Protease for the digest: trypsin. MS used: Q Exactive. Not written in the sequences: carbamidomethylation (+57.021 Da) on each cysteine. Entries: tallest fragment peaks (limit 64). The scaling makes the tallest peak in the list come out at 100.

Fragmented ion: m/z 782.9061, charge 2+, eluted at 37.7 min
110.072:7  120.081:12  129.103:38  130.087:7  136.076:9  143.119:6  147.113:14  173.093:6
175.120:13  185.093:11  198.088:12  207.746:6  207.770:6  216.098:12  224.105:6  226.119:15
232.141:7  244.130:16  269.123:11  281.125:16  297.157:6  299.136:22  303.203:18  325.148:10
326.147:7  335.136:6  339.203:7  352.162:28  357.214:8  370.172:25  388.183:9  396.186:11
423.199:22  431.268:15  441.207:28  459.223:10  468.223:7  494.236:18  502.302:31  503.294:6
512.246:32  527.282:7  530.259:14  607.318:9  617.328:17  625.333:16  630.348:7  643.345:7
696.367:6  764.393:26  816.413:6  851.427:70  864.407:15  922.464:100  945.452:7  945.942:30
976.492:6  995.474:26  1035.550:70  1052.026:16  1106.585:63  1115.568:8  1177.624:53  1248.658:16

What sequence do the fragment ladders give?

The precursor has m/z 782.9061 and charge 2+, which gives a neutral mass of 1563.798 Da.

In the y series, reading runs from the C-terminus and begins at water plus a proton (19.018):
y1 147.113: +128.095 = K
y 303.203: +156.090 = a gap, perhaps R, or G + V
y 431.268: +128.065 = Q
y 502.302: +71.034 = A
y 617.328: +115.026 = D
y 764.393: +147.065 = F
y 851.427: +87.034 = S
y 922.464: +71.037 = A
y 1035.550: +113.086 = L/I
y 1106.585: +71.035 = A
y 1177.624: +71.039 = A
y 1248.658: +71.034 = A
From the end of the y ladder to the whole peptide (MH+): 316.15 = a gap, perhaps C(+57.02) + R

Here is the b series, read from the N-terminus and starting from a proton (1.007):
b 216.098: +215.091 = a gap, perhaps N + T, or Q + S
b 388.183: +172.085 = a gap, perhaps A + T
b 459.223: +71.040 = A
b 530.259: +71.036 = A
b 643.345: +113.086 = L/I

The complement of y 1248.658 lies 101.06 from b 216.098: T

What the steps support is {215.091}TAAALASFDAQ{156.090}K; they leave the rest open. Each L may be isoleucine.

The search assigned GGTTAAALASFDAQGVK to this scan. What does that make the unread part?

The gap of 215.091 is GGT, calculated 215.091.
The gap of 156.090 is GV, calculated 156.090.
Whole peptide: calculated 1563.789 Da, measured 1563.798.

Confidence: 0.99
What each peak is: y9 922.464 | y8 851.427 | y10 1035.550 | y11 1106.585 | y12 1177.624 | y1-H2O 129.103 | b7-H2O 512.246 | y5 502.302 | b6-H2O 441.207 | y7 764.393 | b5-H2O 370.172 | b4-H2O 299.136 | y3 303.203 | y6 617.328 | b8-H2O 625.333 | internal TAA 244.130 | y13 1248.658 | internal TAA-H2O 226.119 | y4 431.268 | b7 530.259 | y1 147.113 | b3-H2O 198.088 | F immonium 120.081 | b3 216.098 | b6 459.223 | b5 388.183 | y1-NH3 130.087 | b8 643.345 | internal TA 173.093 | b9-H2O 696.367